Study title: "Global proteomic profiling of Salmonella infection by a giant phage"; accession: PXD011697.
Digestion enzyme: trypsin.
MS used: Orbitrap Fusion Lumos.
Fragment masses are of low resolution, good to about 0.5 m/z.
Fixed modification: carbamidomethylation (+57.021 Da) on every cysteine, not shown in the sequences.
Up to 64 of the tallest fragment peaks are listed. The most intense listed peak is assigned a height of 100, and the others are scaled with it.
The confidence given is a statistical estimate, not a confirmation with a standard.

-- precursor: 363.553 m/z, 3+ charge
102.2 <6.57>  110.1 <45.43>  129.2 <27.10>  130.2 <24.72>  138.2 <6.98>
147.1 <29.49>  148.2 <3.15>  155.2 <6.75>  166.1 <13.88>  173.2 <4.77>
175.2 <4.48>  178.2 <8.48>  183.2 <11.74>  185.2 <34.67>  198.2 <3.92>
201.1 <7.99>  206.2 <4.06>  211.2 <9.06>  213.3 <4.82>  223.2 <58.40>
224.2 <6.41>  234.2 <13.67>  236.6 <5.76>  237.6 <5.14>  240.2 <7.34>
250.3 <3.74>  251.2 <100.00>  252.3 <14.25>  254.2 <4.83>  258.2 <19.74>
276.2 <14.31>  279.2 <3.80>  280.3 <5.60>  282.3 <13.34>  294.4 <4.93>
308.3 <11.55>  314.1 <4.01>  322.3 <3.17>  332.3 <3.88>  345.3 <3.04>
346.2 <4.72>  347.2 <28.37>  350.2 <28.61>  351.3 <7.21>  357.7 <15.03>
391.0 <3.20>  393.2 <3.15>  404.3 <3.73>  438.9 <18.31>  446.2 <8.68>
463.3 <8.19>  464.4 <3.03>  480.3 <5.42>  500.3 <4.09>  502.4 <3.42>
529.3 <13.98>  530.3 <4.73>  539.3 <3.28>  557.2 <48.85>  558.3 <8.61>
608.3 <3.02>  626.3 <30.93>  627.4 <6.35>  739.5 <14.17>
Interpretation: VLHLPT(-h2o)VAEK (good)
Modified residues: dehydration on T6
Formula: C51H85N13O13
Labelled peaks: 110.1 Imm-H, 129.2 y1-H2O, 147.1 y1, 185.2 a2, 213.3 b2, 258.2 y2-H2O, 276.2 y2, 332.3 b3-H2O, 347.2 y3, 350.2 b3, 351.3 b3 iso1, 357.7 prec-H2O(3+), 438.9 y8(2+), 446.2 y4, 463.3 b4, 464.4 b4 iso1, 529.3 y5, 530.3 y5 iso1, 626.3 y6, 627.4 y6 iso1, 739.5 y7